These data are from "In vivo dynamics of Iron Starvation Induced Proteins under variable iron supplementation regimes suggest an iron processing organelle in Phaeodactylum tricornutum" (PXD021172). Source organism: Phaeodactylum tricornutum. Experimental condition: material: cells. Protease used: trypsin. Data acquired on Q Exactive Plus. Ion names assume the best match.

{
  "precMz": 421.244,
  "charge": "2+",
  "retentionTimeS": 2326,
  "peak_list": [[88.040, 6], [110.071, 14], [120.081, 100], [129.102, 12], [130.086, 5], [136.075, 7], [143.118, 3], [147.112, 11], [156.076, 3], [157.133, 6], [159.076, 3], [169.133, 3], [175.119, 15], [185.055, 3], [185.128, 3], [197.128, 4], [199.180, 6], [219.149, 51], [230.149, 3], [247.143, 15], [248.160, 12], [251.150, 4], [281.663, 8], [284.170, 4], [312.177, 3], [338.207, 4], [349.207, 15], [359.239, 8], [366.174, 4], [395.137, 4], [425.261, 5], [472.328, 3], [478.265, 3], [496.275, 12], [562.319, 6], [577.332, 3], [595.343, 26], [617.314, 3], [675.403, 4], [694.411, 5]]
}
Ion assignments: 147.112 is y(1) +K, 248.160 is y(2) +T, 349.207 is y(3) +T, 496.275 is y(4) +F, 595.343 is y(5) +V, 694.411 is y(6) +V, 247.143 is b(2) +FV, 129.102 is y(1)-H2O, 130.086 is y(1)-NH3, 230.149 is y(2)-H2O, 478.265 is y(4)-H2O, 577.332 is y(5)-H2O, 219.149 is a(2), 120.081 is F immonium
Potential peptides: {"FVVFTTK": "confident"}
PTMs: none
Monoisotopic mass: 840.4745 Da
Matched intensity: 67%
From protein: glycerol kinase (PTTT1_LOCUS44044, A0A8J9SF70)
Residues: 19-25
Protein's organism: Phaeodactylum tricornutum
Neutral mass: 840.473 Da
Stretches of unproven order: none